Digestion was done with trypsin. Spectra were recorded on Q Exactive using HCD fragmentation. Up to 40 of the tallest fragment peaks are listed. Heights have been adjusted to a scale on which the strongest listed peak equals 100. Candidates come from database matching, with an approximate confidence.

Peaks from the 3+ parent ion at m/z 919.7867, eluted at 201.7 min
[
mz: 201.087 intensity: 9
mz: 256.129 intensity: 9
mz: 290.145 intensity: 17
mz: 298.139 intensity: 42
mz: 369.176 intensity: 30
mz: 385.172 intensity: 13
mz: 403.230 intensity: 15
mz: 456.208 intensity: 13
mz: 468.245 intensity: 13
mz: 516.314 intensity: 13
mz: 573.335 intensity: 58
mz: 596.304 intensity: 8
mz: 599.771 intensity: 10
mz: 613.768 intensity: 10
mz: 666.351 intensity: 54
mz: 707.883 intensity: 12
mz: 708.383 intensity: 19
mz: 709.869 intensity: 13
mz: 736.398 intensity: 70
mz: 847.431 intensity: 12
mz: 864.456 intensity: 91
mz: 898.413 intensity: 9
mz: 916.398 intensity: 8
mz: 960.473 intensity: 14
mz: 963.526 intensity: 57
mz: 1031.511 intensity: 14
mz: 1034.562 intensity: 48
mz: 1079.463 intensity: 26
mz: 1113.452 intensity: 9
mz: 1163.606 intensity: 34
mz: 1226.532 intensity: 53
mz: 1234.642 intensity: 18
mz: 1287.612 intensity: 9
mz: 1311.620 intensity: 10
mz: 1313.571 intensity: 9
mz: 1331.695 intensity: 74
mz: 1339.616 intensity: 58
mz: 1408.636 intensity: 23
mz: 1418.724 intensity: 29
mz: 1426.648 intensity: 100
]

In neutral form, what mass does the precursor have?
2756.338 Da. Working: subtract the proton mass 1.00728 from the m/z, then multiply by 3.

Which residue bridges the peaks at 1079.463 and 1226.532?
The residue matching the gap of 147.069 is phenylalanine (F), residue mass 147.068.

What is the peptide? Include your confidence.
IAEDTDRDYFLSPAEAVQYGLIDR - secure, 99%

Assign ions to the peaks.
290.145 y2 | 403.230 y3 | 516.314 y4 | 573.335 y5 | 736.398 y6 | 864.456 y7 | 963.526 y8 | 1034.562 y9 | 1163.606 y10 | 1234.642 y11 | 1331.695 y12 | 666.351 y12²⁺ | 1418.724 y13 | 709.869 y13²⁺ | 916.398 b8 | 1079.463 b9 | 1226.532 b10 | 613.768 b10²⁺ | 1339.616 b11 | 1426.648 b12 | 847.431 y7-NH3 | 1408.636 b12-H2O | 1311.620 a11 | 201.087 internal AE | 256.129 internal SPA | 298.139 internal PAE | 369.176 internal PAEA | 385.172 internal SPAE | 468.245 internal PAEAV | 596.304 internal PAEAVQ